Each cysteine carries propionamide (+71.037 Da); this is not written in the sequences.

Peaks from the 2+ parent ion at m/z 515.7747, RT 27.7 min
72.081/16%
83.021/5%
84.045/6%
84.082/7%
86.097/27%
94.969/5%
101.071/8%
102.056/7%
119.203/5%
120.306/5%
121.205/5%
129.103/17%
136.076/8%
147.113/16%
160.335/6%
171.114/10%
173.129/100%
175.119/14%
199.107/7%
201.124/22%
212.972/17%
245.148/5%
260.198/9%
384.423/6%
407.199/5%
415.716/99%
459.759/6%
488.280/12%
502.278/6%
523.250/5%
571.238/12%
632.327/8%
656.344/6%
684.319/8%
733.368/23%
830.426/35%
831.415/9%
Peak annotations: y1 +K at 147.11; y2 +L at 260.20; y5 +ENE at 632.33; y6 +T at 733.37; y7 +P at 830.43; y7^2 at 415.72; b2 +SI at 201.12; y1-H2O at 129.10; a2 at 173.13; int(PT-CO) at 171.11; int(PT) at 199.11; int(PTENE) at 571.24; int(PTENEL) at 684.32; imm E-H2O at 84.05; imm K-NH3 at 84.08; imm L/I at 86.10; imm E at 102.06
Assignment: SIPTENELK
Match probability: 98%
PTMs: none | Chemical formula: C44H75N11O17 | Precursor error: +0.6 ppm | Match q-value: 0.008 | Species: Bos taurus | Neutral mass: 1029.535 Da | Order not fixed by the main ion series: S1-I2, E5-E7

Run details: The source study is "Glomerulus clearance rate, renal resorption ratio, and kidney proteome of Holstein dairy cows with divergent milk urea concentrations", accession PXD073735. The sample originates from Bos taurus. The sample: strain: German Holstein; material: kidney cortex and medulla; medium: total mixed ration, 15% crude protein. Cleavage enzyme: trypsin. MS/MS acquired on Q Exactive HF.